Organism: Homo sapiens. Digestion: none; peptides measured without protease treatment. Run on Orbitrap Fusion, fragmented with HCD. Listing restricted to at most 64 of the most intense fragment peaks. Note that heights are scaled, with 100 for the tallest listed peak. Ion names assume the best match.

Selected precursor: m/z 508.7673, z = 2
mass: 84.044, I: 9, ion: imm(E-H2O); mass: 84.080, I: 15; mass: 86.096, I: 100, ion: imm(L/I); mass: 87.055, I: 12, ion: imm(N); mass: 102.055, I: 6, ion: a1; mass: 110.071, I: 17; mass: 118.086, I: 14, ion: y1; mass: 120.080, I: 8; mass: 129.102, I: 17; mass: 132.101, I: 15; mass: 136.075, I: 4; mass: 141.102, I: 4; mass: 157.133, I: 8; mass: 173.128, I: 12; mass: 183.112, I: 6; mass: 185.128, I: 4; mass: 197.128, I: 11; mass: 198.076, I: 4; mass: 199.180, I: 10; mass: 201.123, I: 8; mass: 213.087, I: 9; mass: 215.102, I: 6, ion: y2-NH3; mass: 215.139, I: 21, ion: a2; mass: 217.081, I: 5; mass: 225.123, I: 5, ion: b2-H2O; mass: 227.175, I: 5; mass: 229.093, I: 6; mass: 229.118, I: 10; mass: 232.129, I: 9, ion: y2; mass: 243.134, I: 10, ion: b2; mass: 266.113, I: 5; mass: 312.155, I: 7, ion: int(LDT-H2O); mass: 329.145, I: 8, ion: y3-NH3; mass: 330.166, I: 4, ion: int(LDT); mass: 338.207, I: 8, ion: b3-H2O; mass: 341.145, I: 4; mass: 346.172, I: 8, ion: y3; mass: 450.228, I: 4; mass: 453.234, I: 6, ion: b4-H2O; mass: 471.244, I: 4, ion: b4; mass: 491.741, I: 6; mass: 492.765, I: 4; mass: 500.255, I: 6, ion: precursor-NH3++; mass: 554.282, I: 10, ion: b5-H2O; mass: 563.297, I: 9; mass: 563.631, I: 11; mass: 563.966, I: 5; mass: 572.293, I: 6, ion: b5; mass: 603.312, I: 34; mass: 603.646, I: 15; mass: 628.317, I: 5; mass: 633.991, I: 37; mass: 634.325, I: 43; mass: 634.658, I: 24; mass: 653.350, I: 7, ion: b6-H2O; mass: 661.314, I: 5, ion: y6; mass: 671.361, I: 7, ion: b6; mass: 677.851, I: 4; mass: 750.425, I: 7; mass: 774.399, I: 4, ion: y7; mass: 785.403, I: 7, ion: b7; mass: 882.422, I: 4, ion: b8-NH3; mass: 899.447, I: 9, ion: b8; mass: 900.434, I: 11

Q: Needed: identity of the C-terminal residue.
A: That is valine (V).

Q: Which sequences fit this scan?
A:
#1 ELLDTVNNV: 99%

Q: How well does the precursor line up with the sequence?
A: The error is +1.4 ppm, given a calculated m/z of 508.7666.

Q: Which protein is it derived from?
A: Programmed cell death protein 10 (PDCD10, Q9BUL8), residues 140 to 148.

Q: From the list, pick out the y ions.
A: y1, y2, y3, y6 and y7.